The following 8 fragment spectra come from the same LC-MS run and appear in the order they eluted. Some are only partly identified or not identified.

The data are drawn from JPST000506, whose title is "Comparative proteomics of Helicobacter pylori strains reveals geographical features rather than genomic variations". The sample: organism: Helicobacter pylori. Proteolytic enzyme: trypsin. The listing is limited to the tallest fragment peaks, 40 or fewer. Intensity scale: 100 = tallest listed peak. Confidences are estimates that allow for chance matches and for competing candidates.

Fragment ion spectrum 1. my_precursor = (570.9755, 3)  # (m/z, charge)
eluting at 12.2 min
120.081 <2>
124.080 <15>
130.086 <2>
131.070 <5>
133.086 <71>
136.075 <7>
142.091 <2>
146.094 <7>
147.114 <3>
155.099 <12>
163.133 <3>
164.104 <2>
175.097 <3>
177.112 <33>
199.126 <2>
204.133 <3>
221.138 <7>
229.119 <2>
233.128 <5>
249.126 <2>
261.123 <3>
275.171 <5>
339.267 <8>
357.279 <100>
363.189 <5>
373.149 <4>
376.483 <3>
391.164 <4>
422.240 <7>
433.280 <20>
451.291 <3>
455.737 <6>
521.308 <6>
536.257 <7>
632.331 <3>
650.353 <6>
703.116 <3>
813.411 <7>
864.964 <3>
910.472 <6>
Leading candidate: no peptide assigned

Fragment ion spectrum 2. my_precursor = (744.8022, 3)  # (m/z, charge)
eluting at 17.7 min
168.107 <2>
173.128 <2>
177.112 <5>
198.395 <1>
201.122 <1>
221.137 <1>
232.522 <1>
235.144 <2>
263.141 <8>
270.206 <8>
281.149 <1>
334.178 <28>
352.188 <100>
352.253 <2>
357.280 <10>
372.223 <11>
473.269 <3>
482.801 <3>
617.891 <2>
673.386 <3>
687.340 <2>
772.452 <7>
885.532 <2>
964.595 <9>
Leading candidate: INRPLVSLALVGLLVSITPQK via the M+1 peak 0.90
Modified residues: none
Backbone bonds with an ion: 6 of 20
Peak annotations:
168.107 <2> [?]
173.128 <2> [?]
177.112 <5> [?]
198.395 <1> [?]
201.122 <1> [?]
221.137 <1> [?]
232.522 <1> [?]
235.144 <2> [?]
263.141 <8> [?]
270.206 <8> [?]
281.149 <1> [?]
334.178 <28> [?]
352.188 <100> [?]
352.253 <2> [?]
357.280 <10> [?]
372.223 <11> [y_3]
473.269 <3> [y_4]
482.801 <3> [b_9++]
617.891 <2> [?]
673.386 <3> [y_6]
687.340 <2> [?]
772.452 <7> [y_7]
885.532 <2> [y_8]
964.595 <9> [b_9]

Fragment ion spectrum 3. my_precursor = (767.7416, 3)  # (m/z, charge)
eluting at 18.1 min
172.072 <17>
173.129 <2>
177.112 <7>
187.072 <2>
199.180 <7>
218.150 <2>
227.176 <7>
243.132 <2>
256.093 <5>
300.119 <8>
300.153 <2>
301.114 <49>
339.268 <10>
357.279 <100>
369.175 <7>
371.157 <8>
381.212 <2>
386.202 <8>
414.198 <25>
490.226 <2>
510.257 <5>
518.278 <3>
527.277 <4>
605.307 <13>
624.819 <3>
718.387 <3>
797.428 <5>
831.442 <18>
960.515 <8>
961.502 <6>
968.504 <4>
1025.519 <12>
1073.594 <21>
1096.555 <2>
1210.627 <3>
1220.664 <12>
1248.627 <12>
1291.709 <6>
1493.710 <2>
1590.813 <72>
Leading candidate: [Carbamidomethyl]-GGEILIAPSDAFLELISHYAK 0.70 or anything else 0.30
Peak annotations:
172.072 <17> [b_2]
173.129 <2> [?]
177.112 <7> [?]
187.072 <2> [GE internal]
199.180 <7> [IL-CO internal]
218.150 <2> [y_2]
227.176 <7> [IL internal]
243.132 <2> [EI internal]
256.093 <5> [?]
300.119 <8> [PSD internal]
300.153 <2> [GEI internal]
301.114 <49> [b_3]
339.268 <10> [?]
357.279 <100> [?]
369.175 <7> [?]
371.157 <8> [APSD internal]
381.212 <2> [y_3]
386.202 <8> [a_4]
414.198 <25> [b_4]
490.226 <2> [?]
510.257 <5> [?]
518.278 <3> [y_4]
527.277 <4> [b_5]
605.307 <13> [y_5]
624.819 <3> [?]
718.387 <3> [y_6]
797.428 <5> [?]
831.442 <18> [?]
960.515 <8> [y_8]
961.502 <6> [?]
968.504 <4> [?]
1025.519 <12> [?]
1073.594 <21> [y_9]
1096.555 <2> [?]
1210.627 <3> [?]
1220.664 <12> [y_10]
1248.627 <12> [?]
1291.709 <6> [y_11]
1493.710 <2> [?]
1590.813 <72> [y_14]

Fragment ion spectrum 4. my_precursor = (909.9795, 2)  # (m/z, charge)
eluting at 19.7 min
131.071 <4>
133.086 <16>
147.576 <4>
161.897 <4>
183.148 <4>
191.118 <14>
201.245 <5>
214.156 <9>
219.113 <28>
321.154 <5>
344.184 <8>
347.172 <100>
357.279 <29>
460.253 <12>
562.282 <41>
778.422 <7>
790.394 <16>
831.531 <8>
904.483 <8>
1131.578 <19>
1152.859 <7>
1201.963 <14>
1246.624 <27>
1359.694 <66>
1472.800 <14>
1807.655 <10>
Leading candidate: AFQIIDDLLDITQDAK 0.90
Modified residues: none
Backbone bonds with an ion: 7 of 15
Peak annotations:
131.071 <4> [?]
133.086 <16> [?]
147.576 <4> [?]
161.897 <4> [?]
183.148 <4> [?]
191.118 <14> [a_2]
201.245 <5> [?]
214.156 <9> [?]
219.113 <28> [b_2]
321.154 <5> [?]
344.184 <8> [?]
347.172 <100> [b_3]
357.279 <29> [?]
460.253 <12> [b_4]
562.282 <41> [y_5]
778.422 <7> [?]
790.394 <16> [y_7]
831.531 <8> [?]
904.483 <8> [?]
1131.578 <19> [y_10]
1152.859 <7> [?]
1201.963 <14> [?]
1246.624 <27> [y_11]
1359.694 <66> [y_12]
1472.800 <14> [y_13]
1807.655 <10> [?]

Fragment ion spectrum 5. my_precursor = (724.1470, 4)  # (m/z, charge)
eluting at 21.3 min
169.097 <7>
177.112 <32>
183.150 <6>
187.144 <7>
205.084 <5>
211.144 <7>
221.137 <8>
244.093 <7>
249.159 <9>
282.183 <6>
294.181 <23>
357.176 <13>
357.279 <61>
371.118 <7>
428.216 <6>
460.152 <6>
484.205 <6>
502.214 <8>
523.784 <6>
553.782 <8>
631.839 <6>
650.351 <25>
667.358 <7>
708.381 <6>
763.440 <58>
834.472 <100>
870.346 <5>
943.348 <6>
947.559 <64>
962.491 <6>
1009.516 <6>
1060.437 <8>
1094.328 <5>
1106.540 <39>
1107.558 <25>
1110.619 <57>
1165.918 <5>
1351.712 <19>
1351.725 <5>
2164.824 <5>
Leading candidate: KH[Carbamidomethyl]SANIPAGIFSAPILLPALC[Carbamidomethyl]ELFEK 0.15 or [Carbamidomethyl]-KHSANIPAGIFSAPILLPALC[Carbamidomethyl]ELFEK 0.15 or K[Carbamidomethyl]HSANIPAGIFSAPILLPALC[Carbamidomethyl]ELFEK 0.05 or anything else 0.65
Peak annotations, taking the likeliest candidate:
169.097 <7> [?]
177.112 <32> [?]
183.150 <6> [?]
187.144 <7> [?]
205.084 <5> [?]
211.144 <7> [?]
221.137 <8> [?]
244.093 <7> [?]
249.159 <9> [?]
282.183 <6> [?]
294.181 <23> [?]
357.176 <13> [?]
357.279 <61> [?]
371.118 <7> [?]
428.216 <6> [?]
460.152 <6> [?]
484.205 <6> [?]
502.214 <8> [?]
523.784 <6> [b_10++]
553.782 <8> [y_9++]
631.839 <6> [b_12-H2O++]
650.351 <25> [?]
667.358 <7> [b_13-H2O++]
708.381 <6> [b_6]
763.440 <58> [?]
834.472 <100> [?]
870.346 <5> [?]
943.348 <6> [?]
947.559 <64> [?]
962.491 <6> [?]
1009.516 <6> [y_8]
1060.437 <8> [?]
1094.328 <5> [?]
1106.540 <39> [y_9]
1107.558 <25> [?]
1110.619 <57> [?]
1165.918 <5> [?]
1351.712 <19> [b_13]
1351.725 <5> [?]
2164.824 <5> [?]

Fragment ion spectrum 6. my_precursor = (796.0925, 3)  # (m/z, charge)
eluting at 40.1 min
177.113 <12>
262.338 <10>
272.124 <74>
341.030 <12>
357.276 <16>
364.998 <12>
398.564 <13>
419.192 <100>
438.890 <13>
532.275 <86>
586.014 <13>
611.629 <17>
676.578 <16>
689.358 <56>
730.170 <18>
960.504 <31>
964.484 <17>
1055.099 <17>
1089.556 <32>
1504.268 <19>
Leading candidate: [Carbamidomethyl]-VDFILPSLNQLEGTITNIEGR 0.40 or anything else 0.60
Peak annotations:
177.113 <12> [?]
262.338 <10> [?]
272.124 <74> [b_2]
341.030 <12> [?]
357.276 <16> [?]
364.998 <12> [?]
398.564 <13> [?]
419.192 <100> [b_3]
438.890 <13> [?]
532.275 <86> [b_4]
586.014 <13> [?]
611.629 <17> [?]
676.578 <16> [?]
689.358 <56> [y_6]
730.170 <18> [?]
960.504 <31> [y_9]
964.484 <17> [?]
1055.099 <17> [?]
1089.556 <32> [y_10]
1504.268 <19> [?]

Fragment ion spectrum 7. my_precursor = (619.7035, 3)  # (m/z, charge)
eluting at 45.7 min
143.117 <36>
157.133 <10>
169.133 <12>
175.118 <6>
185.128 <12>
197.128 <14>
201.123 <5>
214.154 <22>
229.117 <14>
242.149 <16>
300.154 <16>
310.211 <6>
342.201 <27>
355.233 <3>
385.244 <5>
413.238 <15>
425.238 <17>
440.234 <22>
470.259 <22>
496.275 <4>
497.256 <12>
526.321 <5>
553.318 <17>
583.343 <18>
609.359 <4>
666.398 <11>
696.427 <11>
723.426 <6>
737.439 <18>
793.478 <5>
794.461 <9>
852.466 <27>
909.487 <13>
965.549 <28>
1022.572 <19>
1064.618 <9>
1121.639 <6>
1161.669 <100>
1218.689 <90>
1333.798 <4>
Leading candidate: [Carbamidomethyl]-IALDLLPVIDALLGAHR 0.75 or anything else 0.25
Peak annotations:
143.117 <36> [a_1]
157.133 <10> [AL-CO internal]
169.133 <12> [PV-CO internal]
175.118 <6> [y_1]
185.128 <12> [AL internal]
197.128 <14> [PV internal]
201.123 <5> [LD-CO internal]
214.154 <22> [a_2]
229.117 <14> [LD internal]
242.149 <16> [b_2]
300.154 <16> [ALD internal]
310.211 <6> [LPV internal]
342.201 <27> [LDL internal]
355.233 <3> [b_3]
385.244 <5> [?]
413.238 <15> [ALDL internal]
425.238 <17> [PVID internal]
440.234 <22> [y_4]
470.259 <22> [b_4]
496.275 <4> [PVIDA internal]
497.256 <12> [?]
526.321 <5> [?]
553.318 <17> [y_5]
583.343 <18> [b_5]
609.359 <4> [PVIDAL internal]
666.398 <11> [y_6]
696.427 <11> [b_6]
723.426 <6> [?]
737.439 <18> [y_7]
793.478 <5> [b_7]
794.461 <9> [?]
852.466 <27> [y_8]
909.487 <13> [?]
965.549 <28> [y_9]
1022.572 <19> [?]
1064.618 <9> [y_10]
1121.639 <6> [?]
1161.669 <100> [y_11]
1218.689 <90> [?]
1333.798 <4> [?]

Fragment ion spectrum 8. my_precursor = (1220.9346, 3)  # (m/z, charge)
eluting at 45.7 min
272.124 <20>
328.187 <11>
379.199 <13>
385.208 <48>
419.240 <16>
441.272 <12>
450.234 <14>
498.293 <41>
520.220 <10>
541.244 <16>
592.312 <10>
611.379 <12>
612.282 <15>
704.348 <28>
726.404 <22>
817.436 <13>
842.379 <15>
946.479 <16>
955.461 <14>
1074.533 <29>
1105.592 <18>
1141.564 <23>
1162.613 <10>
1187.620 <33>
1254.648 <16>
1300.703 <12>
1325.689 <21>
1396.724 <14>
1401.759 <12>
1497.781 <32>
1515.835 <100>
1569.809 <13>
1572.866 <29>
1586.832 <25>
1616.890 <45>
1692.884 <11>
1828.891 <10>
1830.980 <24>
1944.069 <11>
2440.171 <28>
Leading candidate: TSTADFN[Deamidated]NQTPQINQAQTLANTLIQELGNNPFR 0.20 or TSTADFNNQTPQIN[Deamidated]QAQTLANTLIQELGNNPFR 0.20 or TSTADFNN[Deamidated]QTPQINQAQTLANTLIQELGNNPFR 0.20 or TSTADFNNQ[Deamidated]TPQINQAQTLANTLIQELGNNPFR 0.10 or anything else 0.30
Peak annotations, taking the likeliest candidate:
272.124 <20> [b_3-H2O]
328.187 <11> [?]
379.199 <13> [?]
385.208 <48> [?]
419.240 <16> [y_3]
441.272 <12> [?]
450.234 <14> [?]
498.293 <41> [?]
520.220 <10> [?]
541.244 <16> [?]
592.312 <10> [?]
611.379 <12> [?]
612.282 <15> [?]
704.348 <28> [y_6]
726.404 <22> [?]
817.436 <13> [y_7]
842.379 <15> [?]
946.479 <16> [y_8]
955.461 <14> [?]
1074.533 <29> [y_9]
1105.592 <18> [?]
1141.564 <23> [?]
1162.613 <10> [?]
1187.620 <33> [y_10]
1254.648 <16> [?]
1300.703 <12> [y_11]
1325.689 <21> [?]
1396.724 <14> [y_25-NH3++]
1401.759 <12> [y_12]
1497.781 <32> [y_13-H2O]
1515.835 <100> [?]
1569.809 <13> [y_14-NH3]
1572.866 <29> [?]
1586.832 <25> [y_14]
1616.890 <45> [?]
1692.884 <11> [?]
1828.891 <10> [?]
1830.980 <24> [?]
1944.069 <11> [?]
2440.171 <28> [?]